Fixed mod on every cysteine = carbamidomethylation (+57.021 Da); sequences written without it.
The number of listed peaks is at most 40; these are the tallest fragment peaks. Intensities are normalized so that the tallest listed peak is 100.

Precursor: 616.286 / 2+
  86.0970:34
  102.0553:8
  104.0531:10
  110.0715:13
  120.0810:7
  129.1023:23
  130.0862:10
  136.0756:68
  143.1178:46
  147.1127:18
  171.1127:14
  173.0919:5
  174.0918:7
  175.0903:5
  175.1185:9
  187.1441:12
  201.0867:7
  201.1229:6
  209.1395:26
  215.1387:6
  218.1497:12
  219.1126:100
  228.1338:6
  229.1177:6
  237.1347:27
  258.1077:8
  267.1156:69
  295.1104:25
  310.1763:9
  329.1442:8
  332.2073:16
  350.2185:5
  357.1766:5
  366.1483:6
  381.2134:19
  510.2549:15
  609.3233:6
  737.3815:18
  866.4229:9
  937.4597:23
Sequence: YMAEGAVEYAK (confidence 0.99)
Bond coverage: 8 of 10; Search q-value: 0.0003; Order taken from the database: Y1-M2, G5-A6
Peaks accounted for: 102.0553 -> immonium E, 104.0531 -> immonium M, 129.1023 -> y1-H2O, 130.0862 -> y1-NH3, 136.0756 -> immonium Y, 143.1178 -> internal AV-CO, 147.1127 -> y1, 171.1127 -> internal AV, 173.0919 -> internal AE-CO, 201.0867 -> internal AE, 201.1229 -> y2-NH3, 218.1497 -> y2, 228.1338 -> internal GAV, 229.1177 -> internal VE, 258.1077 -> internal AEG, 267.1156 -> a2, 295.1104 -> b2, 329.1442 -> internal AEGA, 357.1766 -> internal EGAV, 366.1483 -> b3, 381.2134 -> y3, 510.2549 -> y4, 609.3233 -> y5, 737.3815 -> y7, 866.4229 -> y8, 937.4597 -> y9

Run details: The sample: organism: human gut metagenome; material: feces. The protease here was trypsin. Data acquired on Q Exactive HF.